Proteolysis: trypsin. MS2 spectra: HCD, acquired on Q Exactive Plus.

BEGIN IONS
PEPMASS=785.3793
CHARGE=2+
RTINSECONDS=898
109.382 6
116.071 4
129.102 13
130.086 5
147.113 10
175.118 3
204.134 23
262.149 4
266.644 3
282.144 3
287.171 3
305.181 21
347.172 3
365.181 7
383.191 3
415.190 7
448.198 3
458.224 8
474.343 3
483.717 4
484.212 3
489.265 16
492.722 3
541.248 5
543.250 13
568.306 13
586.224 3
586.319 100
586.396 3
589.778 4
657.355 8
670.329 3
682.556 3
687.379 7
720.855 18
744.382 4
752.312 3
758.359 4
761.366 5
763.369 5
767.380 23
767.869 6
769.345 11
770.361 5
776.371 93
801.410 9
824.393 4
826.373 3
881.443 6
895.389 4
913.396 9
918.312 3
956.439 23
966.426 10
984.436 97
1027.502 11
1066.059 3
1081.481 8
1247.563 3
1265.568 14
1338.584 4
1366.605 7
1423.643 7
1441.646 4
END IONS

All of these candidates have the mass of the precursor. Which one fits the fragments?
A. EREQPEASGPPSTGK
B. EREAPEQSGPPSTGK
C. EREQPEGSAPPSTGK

EREQPEGSAPPSTGK, option C. b and y ions matched to peaks: 19 for A, 15 for B and 22 for C.

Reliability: 0.99
Assignments: y1-H2O at 129.102 | y1-NH3 at 130.086 | y1 at 147.113 | y2 at 204.134 | internal PPS at 282.144 | y3-H2O at 287.171 | y3 at 305.181 | internal PPST at 383.191 | b3 at 415.190 | b8-H2O²⁺ at 448.198 | b9-H2O²⁺ at 483.717 | b9-NH3²⁺ at 484.212 | y5 at 489.265 | b9²⁺ at 492.722 | b10²⁺ at 541.248 | b4 at 543.250 | y6-H2O at 568.306 | y6 at 586.319 | b11²⁺ at 589.778 | y7 at 657.355 | y14²⁺ at 720.855 | y8 at 744.382 | b6-NH3 at 752.312 | b6 at 769.345 | parent-H2O²⁺ at 776.371 | y9 at 801.410 | b7 at 826.373 | b8-H2O at 895.389 | b8 at 913.396 | a9 at 956.439 | b9-H2O at 966.426 | b9 at 984.436 | y11 at 1027.502 | b10 at 1081.481 | b12-H2O at 1247.563 | b12 at 1265.568 | b14 at 1423.643